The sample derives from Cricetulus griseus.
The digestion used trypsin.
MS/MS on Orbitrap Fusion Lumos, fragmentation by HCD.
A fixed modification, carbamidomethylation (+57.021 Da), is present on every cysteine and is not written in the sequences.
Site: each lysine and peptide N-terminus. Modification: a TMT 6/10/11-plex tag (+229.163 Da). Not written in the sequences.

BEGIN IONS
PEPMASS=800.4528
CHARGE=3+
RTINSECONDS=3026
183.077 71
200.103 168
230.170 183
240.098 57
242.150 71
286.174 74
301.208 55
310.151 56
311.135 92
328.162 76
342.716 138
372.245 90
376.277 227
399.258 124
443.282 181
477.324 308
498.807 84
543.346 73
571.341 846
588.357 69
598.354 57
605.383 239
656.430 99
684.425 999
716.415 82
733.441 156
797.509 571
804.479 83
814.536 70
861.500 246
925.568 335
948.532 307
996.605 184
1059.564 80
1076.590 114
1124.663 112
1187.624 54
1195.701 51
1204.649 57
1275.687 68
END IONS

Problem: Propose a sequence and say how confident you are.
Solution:
1. AAAQLLQAQAQQSGAQQTK (0.99)

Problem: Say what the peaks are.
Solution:
684.425 b5
571.341 b4
797.509 b6
925.568 b7
477.324 y2
948.532 y7
861.500 y6
605.383 y3
376.277 y1
996.605 b8
230.170 intact tag
443.282 b3
200.103 int AQ
733.441 y4
1076.590 y8
1124.663 b9
656.430 a5
372.245 b2
804.479 y5
716.415 y4-NH3
1059.564 y8-NH3
328.162 int QAQ
543.346 a4
242.150 int QL
588.357 y3-NH3
1275.687 y10
1204.649 y9
301.208 b1
1187.624 y9-NH3
1195.701 b10

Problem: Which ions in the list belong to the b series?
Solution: b1, b2, b3, b4, b5, b6, b7, b8, b9 and b10.